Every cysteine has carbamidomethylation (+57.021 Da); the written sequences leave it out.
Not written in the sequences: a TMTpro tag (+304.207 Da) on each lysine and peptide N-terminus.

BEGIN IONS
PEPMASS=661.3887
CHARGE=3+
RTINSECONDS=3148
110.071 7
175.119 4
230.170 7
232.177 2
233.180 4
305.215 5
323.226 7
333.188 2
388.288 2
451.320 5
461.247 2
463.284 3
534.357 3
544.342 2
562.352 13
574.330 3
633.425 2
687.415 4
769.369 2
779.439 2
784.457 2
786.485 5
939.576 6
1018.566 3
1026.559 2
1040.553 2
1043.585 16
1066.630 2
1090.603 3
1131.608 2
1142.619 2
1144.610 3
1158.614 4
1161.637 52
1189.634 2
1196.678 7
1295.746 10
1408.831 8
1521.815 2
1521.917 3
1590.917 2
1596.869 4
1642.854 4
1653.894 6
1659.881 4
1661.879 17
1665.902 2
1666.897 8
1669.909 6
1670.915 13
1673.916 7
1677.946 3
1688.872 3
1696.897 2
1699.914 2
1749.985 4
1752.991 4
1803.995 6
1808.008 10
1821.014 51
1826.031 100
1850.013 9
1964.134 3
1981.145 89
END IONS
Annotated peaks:
* 175.12 = y1 +R
* 333.19 = y3 +TG
* 461.25 = y4 +Q
* 574.33 = y5 +L
* 687.42 = y6 +L
* 786.49 = y7 +V
* 1043.59 = y9 +QE
* 1158.61 = y10 +D
* 1590.92 = y11 +K
* 939.58 = b3 +SKD
* 1196.68 = b5 +QE
* 1295.75 = b6 +V
* 1408.83 = b7 +L
* 1521.92 = b8 +L
* 1026.56 = y9-17
* 305.22 = whole tag
Candidate: SKDQEVLLQTGR - confident, 99%
Mods: only the fixed ones; Theoretical neutral mass: 1981.1453 Da; Error: -0.5 ppm; Share of listed intensity explained: 14%; Source protein: Rap1 GTPase-GDP dissociation stimulator 1 (Rap1gds1, A0A0G2K1D2); Organism: Rattus norvegicus; Order taken from the database: Q4-E5, T10-G11

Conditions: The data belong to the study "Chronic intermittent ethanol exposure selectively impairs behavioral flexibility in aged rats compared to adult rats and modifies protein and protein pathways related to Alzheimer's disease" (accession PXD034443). The sample comes from Rattus norvegicus. Digestion enzyme: trypsin. Mass spectrometer: Q Exactive HF.